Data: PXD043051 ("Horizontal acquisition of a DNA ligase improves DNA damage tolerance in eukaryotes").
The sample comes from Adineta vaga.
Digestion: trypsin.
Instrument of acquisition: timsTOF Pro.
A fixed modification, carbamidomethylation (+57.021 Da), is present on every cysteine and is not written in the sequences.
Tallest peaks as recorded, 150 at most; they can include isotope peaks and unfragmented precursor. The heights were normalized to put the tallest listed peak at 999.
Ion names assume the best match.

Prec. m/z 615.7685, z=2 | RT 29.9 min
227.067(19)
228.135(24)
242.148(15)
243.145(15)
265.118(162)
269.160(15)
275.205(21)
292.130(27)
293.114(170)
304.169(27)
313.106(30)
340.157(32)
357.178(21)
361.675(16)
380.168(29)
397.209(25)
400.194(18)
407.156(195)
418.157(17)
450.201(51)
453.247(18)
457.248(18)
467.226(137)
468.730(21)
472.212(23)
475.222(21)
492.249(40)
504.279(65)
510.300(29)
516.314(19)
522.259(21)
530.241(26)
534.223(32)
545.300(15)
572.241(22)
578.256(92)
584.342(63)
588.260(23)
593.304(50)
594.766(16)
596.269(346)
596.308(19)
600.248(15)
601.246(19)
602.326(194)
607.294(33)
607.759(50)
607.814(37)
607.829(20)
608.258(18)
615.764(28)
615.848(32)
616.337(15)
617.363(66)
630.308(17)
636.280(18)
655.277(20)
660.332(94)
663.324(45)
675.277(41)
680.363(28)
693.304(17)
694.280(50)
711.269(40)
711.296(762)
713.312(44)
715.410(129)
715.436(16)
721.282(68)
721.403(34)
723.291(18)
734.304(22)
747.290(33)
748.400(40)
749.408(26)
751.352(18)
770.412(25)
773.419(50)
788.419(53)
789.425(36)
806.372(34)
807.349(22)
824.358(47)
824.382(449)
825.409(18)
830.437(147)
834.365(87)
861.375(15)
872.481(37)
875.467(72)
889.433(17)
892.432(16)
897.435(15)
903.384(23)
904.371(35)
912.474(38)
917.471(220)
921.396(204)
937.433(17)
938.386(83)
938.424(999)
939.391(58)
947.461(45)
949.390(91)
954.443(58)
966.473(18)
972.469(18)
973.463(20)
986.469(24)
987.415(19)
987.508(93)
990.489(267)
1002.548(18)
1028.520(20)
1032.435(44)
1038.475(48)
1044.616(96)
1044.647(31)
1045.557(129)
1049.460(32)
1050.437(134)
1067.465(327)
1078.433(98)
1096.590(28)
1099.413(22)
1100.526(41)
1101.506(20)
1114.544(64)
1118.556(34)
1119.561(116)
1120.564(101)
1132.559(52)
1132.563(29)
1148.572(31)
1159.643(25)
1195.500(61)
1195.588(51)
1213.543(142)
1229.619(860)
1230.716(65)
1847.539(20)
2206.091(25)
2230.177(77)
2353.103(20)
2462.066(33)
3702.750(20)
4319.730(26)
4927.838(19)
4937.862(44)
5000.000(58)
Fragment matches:
- y3 +YER, 467.226
- y4 +E, 596.269
- y5 +D, 711.296
- y6 +L, 824.382
- y7 +N, 938.424
- y8 +E, 1067.465
- b2 +YE, 293.114
- b3 +N, 407.156
- y3-NH3, 450.201
- y4-H2O, 578.256
- y6-H2O, 806.372
- y6-NH3, 807.349
- y7-NH3, 921.396
- y8-H2O, 1049.460
- y8-NH3, 1050.437
- b6-NH3, 747.290
- a2, 265.118
- precursor(2+), 615.764
- internal-NL, 228.135
- internal-ENL, 357.178
Top hit: YENLDEYER, 99%
Elemental formula: C53H75N13O21 | Calculated mass: 1229.5200 Da | Precursor mass error: +1.9 ppm | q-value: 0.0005 | Measured neutral mass: 1229.522 Da | Order not fixed by the main ion series: Y7-R9